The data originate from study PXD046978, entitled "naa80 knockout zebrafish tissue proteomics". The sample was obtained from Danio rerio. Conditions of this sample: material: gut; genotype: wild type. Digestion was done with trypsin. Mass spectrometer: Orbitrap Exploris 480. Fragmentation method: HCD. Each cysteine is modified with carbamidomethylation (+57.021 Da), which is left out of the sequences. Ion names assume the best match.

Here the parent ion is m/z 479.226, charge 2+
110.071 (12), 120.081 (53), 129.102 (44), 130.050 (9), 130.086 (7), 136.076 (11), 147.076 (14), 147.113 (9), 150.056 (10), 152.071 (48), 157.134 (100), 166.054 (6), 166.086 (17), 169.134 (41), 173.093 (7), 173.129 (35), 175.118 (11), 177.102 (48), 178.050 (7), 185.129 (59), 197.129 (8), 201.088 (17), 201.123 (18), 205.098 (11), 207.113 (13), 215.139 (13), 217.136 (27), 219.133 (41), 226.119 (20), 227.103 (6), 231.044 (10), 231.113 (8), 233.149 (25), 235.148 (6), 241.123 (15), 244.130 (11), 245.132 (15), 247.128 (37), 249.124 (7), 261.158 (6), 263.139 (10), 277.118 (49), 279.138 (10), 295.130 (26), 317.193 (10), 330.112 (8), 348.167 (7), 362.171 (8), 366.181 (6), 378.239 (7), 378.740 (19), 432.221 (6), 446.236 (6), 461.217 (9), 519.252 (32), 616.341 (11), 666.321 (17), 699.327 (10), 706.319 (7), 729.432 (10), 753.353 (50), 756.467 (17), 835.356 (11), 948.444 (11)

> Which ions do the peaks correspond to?
175.118 → y1
317.193 → y3
432.221 → y4
519.252 → y5
666.321 → y6
753.353 → y7
205.098 → b2
177.102 → a2
120.081 → F immonium

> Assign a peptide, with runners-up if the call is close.
GFSFSDAAR
Probability correct: 0.99
Likely also present: LMDKLEEMANNK (3+), giving y1 147.113, b2 245.132, y2 261.158, y4 446.236, y6 706.319, y7 835.356, y8 948.444